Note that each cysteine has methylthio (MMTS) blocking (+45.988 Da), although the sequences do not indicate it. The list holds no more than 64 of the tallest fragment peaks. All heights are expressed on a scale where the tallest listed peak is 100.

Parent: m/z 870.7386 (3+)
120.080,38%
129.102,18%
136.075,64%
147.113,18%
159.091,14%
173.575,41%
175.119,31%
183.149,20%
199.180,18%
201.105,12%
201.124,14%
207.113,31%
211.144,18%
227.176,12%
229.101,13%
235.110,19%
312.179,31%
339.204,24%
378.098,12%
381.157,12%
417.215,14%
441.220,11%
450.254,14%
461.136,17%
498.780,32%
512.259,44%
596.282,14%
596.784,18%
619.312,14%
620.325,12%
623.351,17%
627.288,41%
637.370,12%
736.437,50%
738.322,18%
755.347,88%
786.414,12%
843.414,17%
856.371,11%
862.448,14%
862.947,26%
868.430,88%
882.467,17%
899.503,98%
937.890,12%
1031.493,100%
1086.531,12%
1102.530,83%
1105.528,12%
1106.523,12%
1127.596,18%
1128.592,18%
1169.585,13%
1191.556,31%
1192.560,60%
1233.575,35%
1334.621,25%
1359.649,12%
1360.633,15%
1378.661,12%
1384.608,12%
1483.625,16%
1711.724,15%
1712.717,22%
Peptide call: LPLQANVYPMCTMAYIQDAEHR
Est. probability: 99%
PTMs: only the fixed ones; Protein: Alpha-mannosidase 2 (Man2a1, P27046); Position in protein: 911-932; Protein's organism: Mus musculus; Observed mass: 2609.194 Da
Peak annotations: 136.08 imm Y | 175.12 y1 | 183.15 a2 | 201.11 internal-PM-CO | 207.11 internal-AY-CO | 211.14 b2 | 229.10 internal-PM | 235.11 internal-AY | 312.18 y2 | 339.20 internal-PLQ | 378.10 internal-PMC | 441.22 y3 | 512.26 y4 | 623.35 internal-PLQANV | 627.29 y5 | 637.37 b6 | 736.44 b7 | 738.32 y6-NH3 | 755.35 y6 | 868.43 y7 | 882.47 b8-NH3 | 899.50 b8 | 937.89 y15++ | 1031.49 y8 | 1102.53 y9 | 1127.60 b10 | 1128.59 b10 iso1 | 1233.58 y10 | 1334.62 y11 | 1483.63 y12 | 1711.72 y14 | 1712.72 y14 iso1

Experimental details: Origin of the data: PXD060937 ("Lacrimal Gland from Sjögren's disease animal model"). The material is from Mus musculus. The study compares the lacrimal gland proteome of a mouse model of Sjögren's disease and aqueous-deficient dry eye with wild-type control mice. Lacrimal glands from 38-week-old male NOD-derived NOR/LtJ mice and age- and sex-matched BALB/c controls were analysed by label-free quantitative proteomics. Conditions of this sample: material: lacrimal gland; strain: NOR/LtJ (NOD-derived); health: Sjögren's disease model (dry eye); time: 38 weeks of age; extract: urea lysate, S-Trap tryptic digest. The digest was prepared with trypsin. Spectra were acquired by HCD fragmentation; the instrument was Orbitrap Fusion ETD.